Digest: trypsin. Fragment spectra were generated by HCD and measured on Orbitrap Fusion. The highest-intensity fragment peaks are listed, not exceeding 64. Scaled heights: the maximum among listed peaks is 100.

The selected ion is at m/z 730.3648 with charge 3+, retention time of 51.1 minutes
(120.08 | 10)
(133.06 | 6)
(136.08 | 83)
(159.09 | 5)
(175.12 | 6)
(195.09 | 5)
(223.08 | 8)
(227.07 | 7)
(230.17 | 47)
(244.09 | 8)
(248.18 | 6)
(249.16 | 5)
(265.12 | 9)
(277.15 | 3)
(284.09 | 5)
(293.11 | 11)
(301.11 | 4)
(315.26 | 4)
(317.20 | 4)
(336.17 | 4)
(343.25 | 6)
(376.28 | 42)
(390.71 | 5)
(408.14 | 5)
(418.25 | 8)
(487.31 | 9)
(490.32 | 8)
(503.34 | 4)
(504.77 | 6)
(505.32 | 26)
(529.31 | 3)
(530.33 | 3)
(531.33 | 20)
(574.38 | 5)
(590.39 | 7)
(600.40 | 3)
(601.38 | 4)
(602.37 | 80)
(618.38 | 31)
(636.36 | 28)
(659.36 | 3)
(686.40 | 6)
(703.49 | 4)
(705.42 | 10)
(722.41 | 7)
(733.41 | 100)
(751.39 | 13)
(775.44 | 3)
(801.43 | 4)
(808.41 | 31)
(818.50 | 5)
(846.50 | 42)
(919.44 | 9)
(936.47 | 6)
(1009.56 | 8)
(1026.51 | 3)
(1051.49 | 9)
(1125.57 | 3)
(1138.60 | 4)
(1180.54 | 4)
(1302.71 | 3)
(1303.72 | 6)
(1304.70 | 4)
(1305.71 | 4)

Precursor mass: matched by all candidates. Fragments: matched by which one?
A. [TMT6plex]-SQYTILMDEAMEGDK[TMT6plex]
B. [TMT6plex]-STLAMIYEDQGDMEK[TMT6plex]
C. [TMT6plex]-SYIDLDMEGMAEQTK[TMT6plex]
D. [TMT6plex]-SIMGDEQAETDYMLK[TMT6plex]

Selected: B, [TMT6plex]-STLAMIYEDQGDMEK[TMT6plex].

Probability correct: 99%
Fragment annotation: 136.08 Y immonium, 230.17 intact tag, 244.09 DQ internal, 249.16 IY-CO internal, 265.12 YE-CO internal, 277.15 IY internal, 293.11 YE internal, 301.11 DQG internal, 317.20 b1, 376.28 y1, 408.14 YED internal, 418.25 b2, 487.31 y2-H2O, 503.34 a3, 505.32 y2, 531.33 b3, 602.37 b4, 636.36 y3, 705.42 a5, 733.41 b5, 751.39 y4, 808.41 y5, 818.50 a6, 846.50 b6, 919.44 y6-NH3, 936.47 y6, 1009.56 b7, 1051.49 y7, 1138.60 b8, 1180.54 y8